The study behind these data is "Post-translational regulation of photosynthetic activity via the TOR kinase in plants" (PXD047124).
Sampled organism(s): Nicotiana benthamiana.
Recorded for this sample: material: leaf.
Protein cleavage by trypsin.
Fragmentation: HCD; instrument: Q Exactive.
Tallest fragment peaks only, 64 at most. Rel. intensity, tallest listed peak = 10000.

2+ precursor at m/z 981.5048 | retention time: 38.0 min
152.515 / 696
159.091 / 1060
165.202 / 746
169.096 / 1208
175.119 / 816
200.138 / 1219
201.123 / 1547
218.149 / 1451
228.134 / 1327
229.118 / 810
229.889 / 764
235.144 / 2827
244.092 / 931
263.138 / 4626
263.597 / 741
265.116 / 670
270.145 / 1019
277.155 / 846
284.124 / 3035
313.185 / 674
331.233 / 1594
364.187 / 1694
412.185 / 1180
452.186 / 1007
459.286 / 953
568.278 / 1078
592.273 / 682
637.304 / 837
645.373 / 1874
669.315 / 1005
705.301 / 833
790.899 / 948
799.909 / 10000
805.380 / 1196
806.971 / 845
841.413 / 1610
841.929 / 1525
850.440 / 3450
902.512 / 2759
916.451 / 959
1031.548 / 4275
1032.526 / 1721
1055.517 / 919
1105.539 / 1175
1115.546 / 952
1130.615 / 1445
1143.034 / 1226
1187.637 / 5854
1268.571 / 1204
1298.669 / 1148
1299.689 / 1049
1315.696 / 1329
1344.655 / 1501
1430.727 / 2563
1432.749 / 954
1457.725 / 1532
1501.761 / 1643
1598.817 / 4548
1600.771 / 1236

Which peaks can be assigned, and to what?
imm(W) 159.091 | internal PA 169.096 | y(2)-H2O 200.138 | y(2)-NH3 201.123 | y(2) 218.149 | internal VE 229.118 | a(2) 235.144 | internal DQ 244.092 | b(2) 263.138 | internal YT 265.116 | internal TPA 270.145 | internal PAD 284.124 | internal QLA 313.185 | y(3) 331.233 | b(3) 364.187 | y(4) 459.286 | y(5) 645.373 | y(15)-H2O(2+) 790.899 | y(15)(2+) 799.909 | y(16)-NH3(2+) 841.929 | y(16)(2+) 850.440 | y(8) 902.512 | y(9) 1031.548 | y(10) 1130.615 | y(11) 1187.637 | y(12)-NH3 1298.669 | y(12) 1315.696 | y(13) 1430.727 | y(14) 1501.761 | y(15) 1598.817

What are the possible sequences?
VYTPADQGVEGSIWQLAK
Posterior probability: 0.99
Not ruled out: none close

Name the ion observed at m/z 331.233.
Identity of m/z 331.233: y(3) - the last 3 residues (LAK), charge 1+.

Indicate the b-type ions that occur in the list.
b2 and b3.

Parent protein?
Lipoxygenase (Lox1, Q43800, Nicotiana tabacum), residues 490 to 507 (shared; other genes: 1).

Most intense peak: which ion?
m/z: 799.909 | Ion: y(15)(2+) | Description: the last 15 residues (PADQGVEGSIWQLAK), charge 2+